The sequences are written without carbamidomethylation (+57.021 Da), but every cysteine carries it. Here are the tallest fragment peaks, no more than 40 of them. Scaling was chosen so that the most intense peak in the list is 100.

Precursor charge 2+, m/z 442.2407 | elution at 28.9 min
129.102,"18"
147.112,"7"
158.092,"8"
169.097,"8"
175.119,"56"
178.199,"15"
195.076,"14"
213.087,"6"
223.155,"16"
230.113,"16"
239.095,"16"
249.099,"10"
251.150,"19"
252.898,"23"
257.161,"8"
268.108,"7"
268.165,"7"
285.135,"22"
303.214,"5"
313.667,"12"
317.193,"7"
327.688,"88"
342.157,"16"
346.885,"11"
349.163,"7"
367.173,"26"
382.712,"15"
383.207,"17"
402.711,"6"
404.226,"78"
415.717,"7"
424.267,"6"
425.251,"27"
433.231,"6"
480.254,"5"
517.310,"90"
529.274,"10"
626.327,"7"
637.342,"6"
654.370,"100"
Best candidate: TQHLSAAR - 99%
Modified residues: none
Precursor mass error: -0.4 ppm
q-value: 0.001
Protein match: Spectrin beta chain, erythrocytic (SPTB, P11277)
Residues: 1372-1379
Species: Homo sapiens
Marked peaks: 158.09 = y1-NH3, 175.12 = y1, 213.09 = b2-NH3, 223.16 = int HL-CO, 230.11 = b2, 251.15 = int HL, 317.19 = y3, 327.69 = y6++, 349.16 = b3-H2O, 367.17 = b3, 382.71 = y7-H2O++, 383.21 = y7-NH3++, 404.23 = y4, 433.23 = precursor-H2O++, 480.25 = b4, 517.31 = y5, 637.34 = y6-NH3, 654.37 = y6

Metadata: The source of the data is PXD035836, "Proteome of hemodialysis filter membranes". The sample originates from Homo sapiens. Proteins adsorbed to used hemodialysis filter membranes from end-stage renal disease patients were eluted with a chaotropic buffer and characterised by shotgun proteomics to define a core membrane-bound proteome. The design covers inter-patient variability (one dialyzer per patient, helixone versus standard polysulfone membranes) and intra-patient stability (four dialyzers of one patient over 10 days). Conditions of this sample: material: hemodialysis membrane eluate; clinical group: end stage renal disease; treatment: hemodialysis; extract: chaotropic buffer elution; method: Orbitrap Fusion Lumos. Digest: trypsin. The fragments were produced by HCD.